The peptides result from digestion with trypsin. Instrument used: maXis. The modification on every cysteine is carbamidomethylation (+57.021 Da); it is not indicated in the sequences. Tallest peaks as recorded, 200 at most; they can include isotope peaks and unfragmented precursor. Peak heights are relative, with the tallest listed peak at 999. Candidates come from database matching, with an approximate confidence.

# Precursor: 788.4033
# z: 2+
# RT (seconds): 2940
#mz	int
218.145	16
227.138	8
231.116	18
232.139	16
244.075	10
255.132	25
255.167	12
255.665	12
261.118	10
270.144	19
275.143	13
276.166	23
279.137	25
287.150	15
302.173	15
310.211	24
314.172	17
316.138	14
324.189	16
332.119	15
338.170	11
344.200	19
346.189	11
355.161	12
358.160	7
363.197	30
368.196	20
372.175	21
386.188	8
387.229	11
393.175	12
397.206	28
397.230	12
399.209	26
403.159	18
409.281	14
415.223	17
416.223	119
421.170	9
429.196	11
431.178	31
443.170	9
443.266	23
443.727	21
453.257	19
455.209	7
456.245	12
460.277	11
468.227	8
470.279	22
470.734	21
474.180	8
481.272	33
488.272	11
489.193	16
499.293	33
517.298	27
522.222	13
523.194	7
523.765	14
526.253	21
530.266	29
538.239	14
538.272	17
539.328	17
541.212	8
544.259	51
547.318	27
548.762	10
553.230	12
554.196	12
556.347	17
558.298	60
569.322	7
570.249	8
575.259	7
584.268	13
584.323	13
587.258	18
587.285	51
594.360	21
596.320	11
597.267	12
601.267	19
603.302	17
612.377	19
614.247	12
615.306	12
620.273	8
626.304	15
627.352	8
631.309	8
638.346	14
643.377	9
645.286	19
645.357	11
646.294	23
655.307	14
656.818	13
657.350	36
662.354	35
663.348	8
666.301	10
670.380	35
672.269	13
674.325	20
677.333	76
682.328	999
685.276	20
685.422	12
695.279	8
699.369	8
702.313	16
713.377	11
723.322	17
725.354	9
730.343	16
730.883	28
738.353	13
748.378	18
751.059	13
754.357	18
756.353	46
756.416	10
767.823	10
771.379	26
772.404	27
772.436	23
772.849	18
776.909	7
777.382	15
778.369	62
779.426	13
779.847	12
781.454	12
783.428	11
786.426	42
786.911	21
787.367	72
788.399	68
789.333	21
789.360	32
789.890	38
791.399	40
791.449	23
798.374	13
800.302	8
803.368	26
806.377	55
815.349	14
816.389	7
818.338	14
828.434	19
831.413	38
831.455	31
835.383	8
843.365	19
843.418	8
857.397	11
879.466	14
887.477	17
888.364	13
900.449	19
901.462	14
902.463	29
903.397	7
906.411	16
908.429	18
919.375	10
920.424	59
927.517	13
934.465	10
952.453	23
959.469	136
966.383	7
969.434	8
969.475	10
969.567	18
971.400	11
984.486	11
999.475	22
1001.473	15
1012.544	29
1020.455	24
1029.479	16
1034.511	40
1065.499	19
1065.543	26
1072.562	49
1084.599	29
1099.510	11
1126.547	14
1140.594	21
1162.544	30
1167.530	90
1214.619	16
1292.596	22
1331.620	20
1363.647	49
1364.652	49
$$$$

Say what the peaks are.
276.17 y2 +TR; 363.20 y3 +S; 547.32 y5 +AI; 906.41 y8 +EN(+0.98)D; 1020.46 y9 +N; 1167.53 y10 +F; 584.27 y10^2; 1363.65 y12 +PV; 682.33 y12^2; 310.21 b3 +VIP; 409.28 b4 +V; 556.35 b5 +F; 670.38 b6 +N; 1029.48 b9 +EN(+0.98)D; 575.26 y10-H2O^2; 788.40 parent^2; 302.17 int(IST); 1364.65 y12+i

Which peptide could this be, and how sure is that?
1) VIPVFNEN(+0.98)DAISTR (probable)